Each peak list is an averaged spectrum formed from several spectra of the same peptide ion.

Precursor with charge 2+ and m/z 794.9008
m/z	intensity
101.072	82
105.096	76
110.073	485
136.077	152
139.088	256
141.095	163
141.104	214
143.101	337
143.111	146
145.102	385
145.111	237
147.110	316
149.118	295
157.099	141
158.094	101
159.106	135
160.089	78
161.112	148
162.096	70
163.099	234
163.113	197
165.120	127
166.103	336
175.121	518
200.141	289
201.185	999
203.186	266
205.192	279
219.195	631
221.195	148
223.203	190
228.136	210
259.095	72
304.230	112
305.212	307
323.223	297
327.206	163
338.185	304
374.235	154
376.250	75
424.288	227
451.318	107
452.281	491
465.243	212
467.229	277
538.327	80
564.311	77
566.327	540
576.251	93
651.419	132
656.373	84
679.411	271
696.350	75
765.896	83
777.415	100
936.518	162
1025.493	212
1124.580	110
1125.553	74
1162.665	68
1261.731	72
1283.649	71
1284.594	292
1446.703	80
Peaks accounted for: 136.077 Y immonium; 158.094 y1-NH3+; 175.121 y1+; 305.212 tag ion; 338.185 y2+; 465.243 b1+; 467.229 y3+; 564.311 b2+; 1025.493 y9+; 1124.580 y10+
Best hit: [iTRAQ8plex]-C[Carbamidomethyl]VGATTLDEYR (prob. 0.90)
Molecular formula: C60[13C]7H109N18[15N]O23S | Calculated mass: 1587.7870 Da | From protein: Chaperone protein ClpB (clpB, P63284) | Location: 310-320 | Protein's organism: Escherichia coli

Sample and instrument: The biological material was derived from Escherichia coli. Ions fragmented via HCD.